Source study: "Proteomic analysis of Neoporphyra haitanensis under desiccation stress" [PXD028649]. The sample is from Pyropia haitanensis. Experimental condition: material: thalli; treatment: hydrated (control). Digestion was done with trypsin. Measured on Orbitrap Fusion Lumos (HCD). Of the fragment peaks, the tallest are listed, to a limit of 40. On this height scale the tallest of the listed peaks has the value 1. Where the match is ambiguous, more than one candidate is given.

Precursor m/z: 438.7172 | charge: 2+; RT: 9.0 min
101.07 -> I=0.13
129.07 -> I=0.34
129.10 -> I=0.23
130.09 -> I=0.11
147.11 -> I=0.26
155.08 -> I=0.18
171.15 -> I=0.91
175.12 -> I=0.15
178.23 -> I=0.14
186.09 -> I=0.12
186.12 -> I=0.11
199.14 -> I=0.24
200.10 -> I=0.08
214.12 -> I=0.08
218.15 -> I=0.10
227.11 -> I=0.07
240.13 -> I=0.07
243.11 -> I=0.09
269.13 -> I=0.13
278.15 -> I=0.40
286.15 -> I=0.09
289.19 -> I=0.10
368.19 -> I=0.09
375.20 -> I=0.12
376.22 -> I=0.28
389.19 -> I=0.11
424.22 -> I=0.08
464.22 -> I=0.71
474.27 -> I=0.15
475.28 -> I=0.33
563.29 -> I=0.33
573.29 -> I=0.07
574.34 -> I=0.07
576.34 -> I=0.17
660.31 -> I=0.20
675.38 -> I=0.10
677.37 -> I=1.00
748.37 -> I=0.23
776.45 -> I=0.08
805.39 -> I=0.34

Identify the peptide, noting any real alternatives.
AGANVGEMK
Conf.: firm, 99%

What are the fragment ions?
a(2)	101.07
b(2)	129.07
y(1)-H2O	129.10
y(1)-NH3	130.09
y(1)	147.11
b(3)	200.10
internal-GAN	243.11
y(2)	278.15
y(4)	464.22
y(5)	563.29
y(6)-NH3	660.31
y(7)	748.37
y(8)	805.39

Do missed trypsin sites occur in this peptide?
It has none.

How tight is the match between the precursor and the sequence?
We calculate m/z 438.7158, so the error is +3.1 ppm.

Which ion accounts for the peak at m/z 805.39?
mz=805.39; ion=y(8); description=the last 8 residues (GANVGEMK), charge 1+

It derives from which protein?
Uncharacterized protein (I4F81_000603, A0ACC3BJ39, Pyropia yezoensis), residues 170 to 178.